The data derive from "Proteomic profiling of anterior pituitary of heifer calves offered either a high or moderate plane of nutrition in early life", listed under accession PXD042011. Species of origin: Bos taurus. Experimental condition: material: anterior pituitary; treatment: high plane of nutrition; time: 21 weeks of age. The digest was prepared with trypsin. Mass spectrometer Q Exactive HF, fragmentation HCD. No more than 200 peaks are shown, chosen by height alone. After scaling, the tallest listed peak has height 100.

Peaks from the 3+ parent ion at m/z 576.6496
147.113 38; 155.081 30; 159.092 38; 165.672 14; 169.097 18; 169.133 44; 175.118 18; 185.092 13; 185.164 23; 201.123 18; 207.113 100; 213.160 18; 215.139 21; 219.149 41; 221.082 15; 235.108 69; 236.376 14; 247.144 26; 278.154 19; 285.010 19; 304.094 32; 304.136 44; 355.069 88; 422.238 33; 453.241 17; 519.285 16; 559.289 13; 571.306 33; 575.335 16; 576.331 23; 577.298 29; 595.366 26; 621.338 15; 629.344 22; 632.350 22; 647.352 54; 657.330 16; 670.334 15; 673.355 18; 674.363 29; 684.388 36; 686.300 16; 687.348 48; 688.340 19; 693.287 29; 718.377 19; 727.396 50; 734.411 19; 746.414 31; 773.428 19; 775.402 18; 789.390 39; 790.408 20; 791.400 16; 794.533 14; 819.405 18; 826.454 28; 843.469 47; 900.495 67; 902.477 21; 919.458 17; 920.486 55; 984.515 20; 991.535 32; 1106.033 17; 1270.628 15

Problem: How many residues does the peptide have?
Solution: 14 amino acid residues.

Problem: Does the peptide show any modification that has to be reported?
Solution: No reportable modification.

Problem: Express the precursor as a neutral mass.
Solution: 1726.927 Da, calculated as (m/z − 1.00728) × 3.

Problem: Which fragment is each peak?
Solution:
m/z 147.113: y1
m/z 422.238: y3
m/z 559.289: y4
m/z 688.340: y5
m/z 789.390: y6
m/z 902.477: y7
m/z 727.396: b6
m/z 826.454: b7
m/z 791.400: b13^2
m/z 670.334: y5-H2O
m/z 984.515: y8-NH3
m/z 185.092: b3-NH3^2
m/z 718.377: b12-H2O^2

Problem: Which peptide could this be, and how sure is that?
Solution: KQELLDVLTEHFQK
Assignment confidence: 0.99
Alternatives: none

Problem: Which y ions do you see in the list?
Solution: y1, y3, y4, y5, y6 and y7.

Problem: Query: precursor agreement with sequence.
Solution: Calc. m/z 576.6491, error +0.9 ppm.

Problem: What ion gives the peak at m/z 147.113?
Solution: Ion y1 is the peak at m/z 147.113: the last residue (K), charge 1+.